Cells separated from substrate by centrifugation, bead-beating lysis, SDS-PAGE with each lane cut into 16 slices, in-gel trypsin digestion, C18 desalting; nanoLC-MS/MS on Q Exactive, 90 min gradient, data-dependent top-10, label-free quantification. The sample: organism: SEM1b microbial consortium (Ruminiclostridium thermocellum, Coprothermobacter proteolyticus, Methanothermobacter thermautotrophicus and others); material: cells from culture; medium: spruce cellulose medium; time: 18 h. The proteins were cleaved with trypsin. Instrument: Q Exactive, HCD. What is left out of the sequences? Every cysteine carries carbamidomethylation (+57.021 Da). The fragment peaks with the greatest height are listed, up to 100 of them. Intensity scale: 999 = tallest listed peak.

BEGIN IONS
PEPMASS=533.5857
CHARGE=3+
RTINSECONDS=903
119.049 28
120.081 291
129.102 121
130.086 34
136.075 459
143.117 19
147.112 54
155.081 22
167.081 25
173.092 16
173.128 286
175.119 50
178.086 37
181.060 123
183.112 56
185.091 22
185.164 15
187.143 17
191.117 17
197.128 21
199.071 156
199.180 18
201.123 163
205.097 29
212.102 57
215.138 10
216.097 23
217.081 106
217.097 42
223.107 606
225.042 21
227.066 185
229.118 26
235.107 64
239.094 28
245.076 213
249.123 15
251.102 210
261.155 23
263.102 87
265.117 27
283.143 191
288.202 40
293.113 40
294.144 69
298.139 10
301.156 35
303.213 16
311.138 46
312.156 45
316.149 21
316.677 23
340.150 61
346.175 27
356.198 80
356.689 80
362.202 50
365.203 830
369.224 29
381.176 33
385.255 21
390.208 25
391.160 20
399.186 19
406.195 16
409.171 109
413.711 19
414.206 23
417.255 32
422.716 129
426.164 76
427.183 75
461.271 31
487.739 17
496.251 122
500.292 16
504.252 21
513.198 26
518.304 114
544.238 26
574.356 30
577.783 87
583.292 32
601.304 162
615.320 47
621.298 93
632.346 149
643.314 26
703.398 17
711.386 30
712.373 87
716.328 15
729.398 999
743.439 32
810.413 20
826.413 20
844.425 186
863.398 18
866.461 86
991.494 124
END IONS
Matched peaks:
* 147.112 = y1
* 303.213 = y2
* 417.255 = y3
* 518.304 = y4
* 632.346 = y5
* 316.677 = y5^2
* 729.398 = y6
* 365.203 = y6^2
* 844.425 = y7
* 422.716 = y7^2
* 991.494 = y8
* 496.251 = y8^2
* 577.783 = y9^2
* 621.298 = y10^2
* 245.076 = b2
* 129.102 = y1-H2O
* 130.086 = y1-NH3
* 500.292 = y4-H2O
* 615.320 = y5-NH3
* 711.386 = y6-H2O
* 712.373 = y6-NH3
* 356.198 = y6-H2O^2
* 356.689 = y6-NH3^2
* 826.413 = y7-H2O
* 413.711 = y7-H2O^2
* 414.206 = y7-NH3^2
* 487.739 = y8-NH3^2
* 227.066 = b2-H2O
* 340.150 = b3-H2O
* 427.183 = b4-H2O
* 217.081 = a2
* 173.128 = internal LS-CO
* 183.112 = internal LS-H2O
* 201.123 = internal LS
* 212.102 = internal PN
* 216.097 = internal NT
* 223.107 = internal SY-CO
* 229.118 = internal DL
* 235.107 = internal FD-CO
* 251.102 = internal SY
* 263.102 = internal FD
* 283.143 = internal YF-CO
* 298.139 = internal DLS-H2O
* 311.138 = internal YF
* 316.149 = internal DLS
* 426.164 = internal YFD
* 513.198 = internal SYFD
* 583.292 = internal PNTNR
* 120.081 = F immonium
* 136.075 = Y immonium
Proposed peptides: {"EDLSYFDPNTNRK": 0.99}
Elemental formula: C69H103N19O25
Calculated mass: 1597.7372 Da
Mass error: -1.2 ppm
Explained intensity: 79%
Cleavages seen: 11 of 12
Neutral mass: 1597.735 Da